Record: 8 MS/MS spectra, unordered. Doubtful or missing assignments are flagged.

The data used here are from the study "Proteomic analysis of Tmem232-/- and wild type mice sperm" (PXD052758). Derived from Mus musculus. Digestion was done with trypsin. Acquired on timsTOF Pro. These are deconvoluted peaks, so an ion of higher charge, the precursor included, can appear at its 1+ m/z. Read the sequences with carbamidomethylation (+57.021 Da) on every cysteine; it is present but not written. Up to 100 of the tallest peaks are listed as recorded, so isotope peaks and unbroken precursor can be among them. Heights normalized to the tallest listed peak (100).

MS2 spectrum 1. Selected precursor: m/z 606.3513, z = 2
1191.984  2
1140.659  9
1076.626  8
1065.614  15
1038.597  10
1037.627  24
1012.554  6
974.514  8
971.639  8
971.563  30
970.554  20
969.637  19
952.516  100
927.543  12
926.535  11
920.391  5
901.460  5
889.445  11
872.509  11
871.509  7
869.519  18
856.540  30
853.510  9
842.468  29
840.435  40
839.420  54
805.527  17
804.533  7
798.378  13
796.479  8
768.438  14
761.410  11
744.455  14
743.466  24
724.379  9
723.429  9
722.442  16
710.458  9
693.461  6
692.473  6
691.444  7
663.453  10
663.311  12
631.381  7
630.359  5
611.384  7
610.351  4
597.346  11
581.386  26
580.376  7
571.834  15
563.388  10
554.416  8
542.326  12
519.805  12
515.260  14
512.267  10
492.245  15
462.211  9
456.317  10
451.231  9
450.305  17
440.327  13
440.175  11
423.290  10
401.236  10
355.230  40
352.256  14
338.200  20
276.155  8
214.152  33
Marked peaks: a3 214.152 | y9++ 542.326 | precursor-H2O++ 597.346 | y6 722.442 | b8 839.420 | y7 869.519 | b9 952.516 | y8 970.554 | b10 1065.614 | y10 1140.659
Best hit: AGLTFLVDLIK, carrying a sodium ion in place of a proton (+21.982 Da) at an undetermined site
Estimated confidence: 0.90
Alternatives: none
Protein match: Maltose/maltodextrin-binding periplasmic protein (malE, P0AEX9); Protein's organism: Escherichia coli

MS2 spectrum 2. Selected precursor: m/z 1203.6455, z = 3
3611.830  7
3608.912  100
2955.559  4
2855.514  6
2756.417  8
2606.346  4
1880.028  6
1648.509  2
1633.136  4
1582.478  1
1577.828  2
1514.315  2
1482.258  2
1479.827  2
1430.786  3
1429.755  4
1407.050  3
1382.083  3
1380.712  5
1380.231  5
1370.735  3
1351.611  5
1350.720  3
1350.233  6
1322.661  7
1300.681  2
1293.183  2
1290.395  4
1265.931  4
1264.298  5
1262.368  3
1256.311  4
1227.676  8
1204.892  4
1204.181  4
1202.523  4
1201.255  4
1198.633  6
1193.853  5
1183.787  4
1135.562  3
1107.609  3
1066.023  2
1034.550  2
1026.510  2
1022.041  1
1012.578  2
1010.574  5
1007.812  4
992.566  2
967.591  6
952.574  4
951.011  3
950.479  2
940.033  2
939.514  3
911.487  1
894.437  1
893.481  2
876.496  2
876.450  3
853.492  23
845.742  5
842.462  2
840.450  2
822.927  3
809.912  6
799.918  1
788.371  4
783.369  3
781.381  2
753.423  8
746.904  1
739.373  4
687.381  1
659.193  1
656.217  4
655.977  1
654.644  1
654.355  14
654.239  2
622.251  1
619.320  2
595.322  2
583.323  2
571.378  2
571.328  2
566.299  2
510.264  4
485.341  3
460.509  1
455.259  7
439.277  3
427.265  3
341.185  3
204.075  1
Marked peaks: a5 427.265 | b5 455.259 | b6-NH3 566.299 | b6 583.323 | b7 654.355 | b8 753.423 | b9 840.450 | y8 853.492 | b10-H2O 893.481 | b10 911.487 | y19++ 950.479 | b11-H2O 992.566 | b11 1010.574 | y13-H2O 1370.735 | y32++ 1577.828 | b29 2756.417 | y30 2955.559 | precursor 3608.912
Best hit: AQAALQAVSAVQSGNLSLPGATANEGTLLPGQSPVLR and a sodium ion in place of a proton (+21.982 Da), position not fixed by the fragments
Estimated confidence: 0.40
Alternatives: other (0.60)

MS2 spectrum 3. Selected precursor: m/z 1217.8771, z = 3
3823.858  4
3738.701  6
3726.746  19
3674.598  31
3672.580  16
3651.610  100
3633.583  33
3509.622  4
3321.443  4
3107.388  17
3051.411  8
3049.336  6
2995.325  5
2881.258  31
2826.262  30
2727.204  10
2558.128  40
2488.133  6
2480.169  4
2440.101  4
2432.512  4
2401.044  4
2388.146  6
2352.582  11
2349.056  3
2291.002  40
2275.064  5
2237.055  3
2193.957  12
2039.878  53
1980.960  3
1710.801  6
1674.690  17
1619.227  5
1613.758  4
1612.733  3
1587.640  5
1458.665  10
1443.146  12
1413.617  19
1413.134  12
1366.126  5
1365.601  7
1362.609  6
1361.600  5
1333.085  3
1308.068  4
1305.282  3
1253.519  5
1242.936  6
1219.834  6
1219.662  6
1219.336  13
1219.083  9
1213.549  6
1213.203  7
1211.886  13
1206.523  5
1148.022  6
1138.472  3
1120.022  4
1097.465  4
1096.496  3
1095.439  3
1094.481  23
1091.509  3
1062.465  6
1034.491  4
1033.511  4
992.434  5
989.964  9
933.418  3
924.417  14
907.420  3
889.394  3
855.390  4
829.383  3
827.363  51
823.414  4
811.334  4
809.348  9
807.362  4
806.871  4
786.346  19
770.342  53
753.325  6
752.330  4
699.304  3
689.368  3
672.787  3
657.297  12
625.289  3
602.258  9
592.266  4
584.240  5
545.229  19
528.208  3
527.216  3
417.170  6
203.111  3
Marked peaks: b5 417.170 | b6-H2O 527.216 | b6-NH3 528.208 | b6 545.229 | b7-H2O 584.240 | b7 602.258 | y5 657.297 | b8 699.304 | b9-H2O 752.330 | b9-NH3 753.325 | b9 770.342 | y6 786.346 | b10-H2O 809.348 | b10 827.363 | b11 924.417 | y7 933.418 | b13 1094.481 | y21++ 1097.465 | precursor-H2O+++ 1211.886 | y26++ 1308.068 | b16 1361.600 | b16 M+1 1362.609 | y28++ 1413.134 | b17 1458.665 | b19 1612.733 | y19 2039.878 | y21 2193.957 | b27 2237.055 | y22 2291.002 | y25 2558.128 | b33 2995.325 | y32 3107.388 | precursor 3651.610
Best hit: GSQGSQGPAGPP(ox)GPP(ox)GPPGPP(ox)GVSGGGYDFGFEGDFYR
Estimated confidence: 0.35
Alternatives: other (0.65)

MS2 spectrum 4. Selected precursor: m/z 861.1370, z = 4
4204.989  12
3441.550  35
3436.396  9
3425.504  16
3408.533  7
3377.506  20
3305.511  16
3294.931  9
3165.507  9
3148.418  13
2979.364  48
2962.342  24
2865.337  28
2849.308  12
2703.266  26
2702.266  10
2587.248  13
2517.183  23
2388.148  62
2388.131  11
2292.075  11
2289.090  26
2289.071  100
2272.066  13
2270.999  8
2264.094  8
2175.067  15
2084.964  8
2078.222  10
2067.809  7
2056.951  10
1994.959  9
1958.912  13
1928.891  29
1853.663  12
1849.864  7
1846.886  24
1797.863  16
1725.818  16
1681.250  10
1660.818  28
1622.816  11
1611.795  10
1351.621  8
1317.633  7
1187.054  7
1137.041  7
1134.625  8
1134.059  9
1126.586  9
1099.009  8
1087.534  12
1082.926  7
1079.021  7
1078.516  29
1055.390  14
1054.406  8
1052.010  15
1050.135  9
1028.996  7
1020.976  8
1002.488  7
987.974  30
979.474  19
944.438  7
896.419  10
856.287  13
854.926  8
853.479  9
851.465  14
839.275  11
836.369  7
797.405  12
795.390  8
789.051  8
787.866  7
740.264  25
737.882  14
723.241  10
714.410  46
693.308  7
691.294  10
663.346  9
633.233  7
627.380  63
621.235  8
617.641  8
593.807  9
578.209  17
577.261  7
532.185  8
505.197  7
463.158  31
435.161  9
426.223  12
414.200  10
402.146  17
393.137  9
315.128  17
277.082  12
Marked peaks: b2 277.082 | int. DAQ 315.128 | int. NYD 393.137 | int. DAQV 414.200 | a3 435.161 | b3 463.158 | y10++ 593.807 | y5 627.380 | y6 714.410 | b5-NH3 723.241 | y12++ 737.882 | b5 740.264 | y13++ 795.390 | y7 851.465 | y16-NH3++ 979.474 | y16++ 987.974 | y17++ 1052.010 | b8 1054.406 | y18-H2O++ 1078.516 | y18-H2O++ M+1 1079.021 | y18++ 1087.534 | y23++ 1351.621 | y14 1660.818 | y15 1846.886 | y17-H2O 2084.964 | y19-NH3 2272.066 | y19 2289.071 | y20 2388.148 | y22 2587.248 | y23 2702.266 | y23 M+1 2703.266 | y24 2865.337 | y25-NH3 2962.342 | y25 2979.364 | y26-NH3 3148.418 | y26 3165.507
Best hit: M(ox)EWNYDAQVN(deam)AQQWADKCTFSHSPIELR
Estimated confidence: 0.65
Alternatives: M(ox)EWN(deam)YDAQVNAQQWADKCTFSHSPIELR (0.15); M(ox)EWNYDAQ(deam)VNAQQWADKCTFSHSPIELR (0.10)
Protein match: Cysteine-rich secretory protein 1 (Crisp1, Q03401); Protein's organism: Mus musculus

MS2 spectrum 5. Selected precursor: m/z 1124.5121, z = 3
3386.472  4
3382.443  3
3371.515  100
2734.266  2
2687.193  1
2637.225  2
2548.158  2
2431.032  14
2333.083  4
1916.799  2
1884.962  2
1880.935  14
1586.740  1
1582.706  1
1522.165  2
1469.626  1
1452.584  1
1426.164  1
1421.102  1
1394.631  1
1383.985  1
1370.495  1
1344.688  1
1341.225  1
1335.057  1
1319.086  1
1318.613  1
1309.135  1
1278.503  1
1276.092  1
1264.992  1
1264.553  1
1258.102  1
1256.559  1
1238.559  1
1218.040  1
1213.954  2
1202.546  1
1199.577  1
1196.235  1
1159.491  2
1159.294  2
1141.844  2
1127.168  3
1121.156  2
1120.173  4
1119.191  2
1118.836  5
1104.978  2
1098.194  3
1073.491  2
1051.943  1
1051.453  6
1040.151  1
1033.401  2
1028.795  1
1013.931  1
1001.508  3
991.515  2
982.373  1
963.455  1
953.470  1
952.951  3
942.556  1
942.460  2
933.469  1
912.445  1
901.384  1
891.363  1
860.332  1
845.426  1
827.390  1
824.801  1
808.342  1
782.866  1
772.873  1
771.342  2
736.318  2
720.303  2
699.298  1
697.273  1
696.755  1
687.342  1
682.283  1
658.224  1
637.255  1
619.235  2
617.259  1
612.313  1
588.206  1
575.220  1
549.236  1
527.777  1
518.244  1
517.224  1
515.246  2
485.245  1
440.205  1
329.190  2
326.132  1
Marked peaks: y3 329.190 | y10++ 527.777 | b6-H2O 619.235 | b6 637.255 | b7 736.318 | y8-NH3 827.390 | precursor-NH3+++ 1118.836 | y18 1880.935 | b18 1916.799 | y22 2333.083 | b23 2431.032 | precursor 3371.515
Best hit: TTSTMDVSTDSEDVPQLSGQSEIPSAEDLPGR with a sodium ion in place of a proton (+21.982 Da); the site is not settled
Estimated confidence: 0.40
Alternatives: other (0.60)

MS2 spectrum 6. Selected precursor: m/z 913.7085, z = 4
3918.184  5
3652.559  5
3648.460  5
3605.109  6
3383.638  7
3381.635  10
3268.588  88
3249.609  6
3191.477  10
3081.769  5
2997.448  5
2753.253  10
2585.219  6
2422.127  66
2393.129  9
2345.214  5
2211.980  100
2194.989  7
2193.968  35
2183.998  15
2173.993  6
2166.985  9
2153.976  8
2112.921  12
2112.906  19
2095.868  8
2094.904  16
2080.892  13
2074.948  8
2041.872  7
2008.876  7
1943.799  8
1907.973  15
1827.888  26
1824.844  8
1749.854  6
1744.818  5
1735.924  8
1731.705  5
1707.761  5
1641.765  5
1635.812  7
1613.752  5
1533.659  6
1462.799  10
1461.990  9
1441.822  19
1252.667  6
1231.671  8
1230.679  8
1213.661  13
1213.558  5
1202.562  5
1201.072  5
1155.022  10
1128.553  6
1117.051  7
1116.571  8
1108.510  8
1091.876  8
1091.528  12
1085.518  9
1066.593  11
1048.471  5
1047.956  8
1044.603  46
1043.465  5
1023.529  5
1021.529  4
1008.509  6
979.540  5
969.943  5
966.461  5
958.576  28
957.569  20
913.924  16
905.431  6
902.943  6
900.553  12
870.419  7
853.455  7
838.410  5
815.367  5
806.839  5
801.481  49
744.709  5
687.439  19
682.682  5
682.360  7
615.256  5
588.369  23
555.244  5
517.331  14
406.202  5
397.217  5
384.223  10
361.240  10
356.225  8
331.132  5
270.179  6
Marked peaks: b3 270.179 | a4 356.225 | y3 361.240 | b4 384.223 | y5 517.331 | y6 588.369 | y20+++ 682.360 | y7 687.439 | y8 801.481 | y9 900.553 | y10 957.569 | b9 966.461 | b18++ 969.943 | y11 1044.603 | b20-H2O++ 1047.956 | b22++ 1155.022 | b23-H2O++ 1202.562 | y12-NH3 1213.661 | y12 1230.679 | b16 1744.818 | y19 1907.973 | b19-NH3 2008.876 | b20-H2O 2094.904 | b20-NH3 2095.868 | b20 2112.921 | a21 2183.998 | b21-H2O 2193.968 | b21-H2O M+1 2194.989 | b21 2211.980 | b23 2422.127 | y31 3268.588
Best hit: LGVNPTSCHGWVLGEHGDSSVPIWSGVNVAGVTLK plus a sodium ion in place of a proton (+21.982 Da), site not determined
Estimated confidence: 0.90
Alternatives: none
Protein match: L-lactate dehydrogenase C chain (Ldhc, P00342); Protein's organism: Mus musculus

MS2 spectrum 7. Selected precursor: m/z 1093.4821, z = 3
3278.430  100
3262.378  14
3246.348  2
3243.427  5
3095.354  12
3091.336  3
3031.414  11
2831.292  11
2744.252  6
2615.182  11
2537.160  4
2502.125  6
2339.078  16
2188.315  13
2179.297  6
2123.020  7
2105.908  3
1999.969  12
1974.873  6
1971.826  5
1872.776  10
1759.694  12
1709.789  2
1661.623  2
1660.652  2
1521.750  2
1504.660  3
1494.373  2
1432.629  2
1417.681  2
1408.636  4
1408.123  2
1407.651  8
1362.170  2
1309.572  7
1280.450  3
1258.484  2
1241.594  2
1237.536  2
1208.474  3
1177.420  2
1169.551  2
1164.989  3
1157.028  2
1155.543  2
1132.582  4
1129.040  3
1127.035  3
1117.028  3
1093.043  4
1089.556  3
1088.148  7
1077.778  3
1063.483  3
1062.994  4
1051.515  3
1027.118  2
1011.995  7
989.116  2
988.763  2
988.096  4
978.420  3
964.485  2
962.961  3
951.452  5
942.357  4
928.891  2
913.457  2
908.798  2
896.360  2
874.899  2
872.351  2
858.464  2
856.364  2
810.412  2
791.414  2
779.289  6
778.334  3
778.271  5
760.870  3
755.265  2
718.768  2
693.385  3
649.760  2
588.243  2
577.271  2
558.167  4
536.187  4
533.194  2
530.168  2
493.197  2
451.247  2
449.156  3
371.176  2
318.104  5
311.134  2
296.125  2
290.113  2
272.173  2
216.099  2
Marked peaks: a3 290.113 | b4 449.156 | b5 536.187 | b7 778.271 | y7 791.414 | y8 951.452 | y20-H2O++ 1117.028 | y21++ 1169.551 | b11 1280.450 | b15 1660.652 | b16 1759.694 | b17 1872.776 | b18 1971.826 | y23 2615.182 | precursor 3278.430
Best hit: DAMMSQNYSETPGPEVIVNNQCSTTNLQK plus a sodium ion in place of a proton (+21.982 Da), site not determined
Estimated confidence: 0.40
Alternatives: other (0.60)

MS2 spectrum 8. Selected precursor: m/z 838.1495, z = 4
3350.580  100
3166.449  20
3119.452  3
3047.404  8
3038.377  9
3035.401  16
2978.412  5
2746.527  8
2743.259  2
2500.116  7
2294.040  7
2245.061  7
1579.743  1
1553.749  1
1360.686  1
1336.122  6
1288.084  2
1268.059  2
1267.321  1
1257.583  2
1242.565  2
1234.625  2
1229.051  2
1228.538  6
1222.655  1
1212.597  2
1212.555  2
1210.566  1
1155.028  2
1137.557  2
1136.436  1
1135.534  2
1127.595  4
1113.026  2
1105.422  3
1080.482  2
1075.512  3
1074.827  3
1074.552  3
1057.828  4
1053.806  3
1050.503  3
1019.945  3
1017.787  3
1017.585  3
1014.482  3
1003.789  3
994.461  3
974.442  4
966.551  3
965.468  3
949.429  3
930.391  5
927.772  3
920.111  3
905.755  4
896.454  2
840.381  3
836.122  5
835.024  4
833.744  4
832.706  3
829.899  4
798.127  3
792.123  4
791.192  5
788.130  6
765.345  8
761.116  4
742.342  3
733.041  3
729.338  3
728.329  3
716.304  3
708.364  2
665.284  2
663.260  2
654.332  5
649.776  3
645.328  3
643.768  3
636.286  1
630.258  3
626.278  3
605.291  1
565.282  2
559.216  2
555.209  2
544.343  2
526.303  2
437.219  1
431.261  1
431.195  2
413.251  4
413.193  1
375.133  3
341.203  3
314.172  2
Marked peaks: b3 314.172 | y6++ 341.203 | y4-H2O 413.251 | y4 431.261 | y5 544.343 | b6 605.291 | b17+++ 626.278 | y10++ 645.328 | y18+++ 733.041 | y27++++ 792.123 | b17-NH3++ 930.391 | y8 966.551 | y17++ 1050.503 | y11 1360.686 | b26 3047.404
Best hit: ALEGSFSSPNYPKPHPELAYCVWHIQVGK with a calcium ion in place of two protons (+37.947 Da) (unlocalised)
Estimated confidence: 0.40
Alternatives: other (0.60)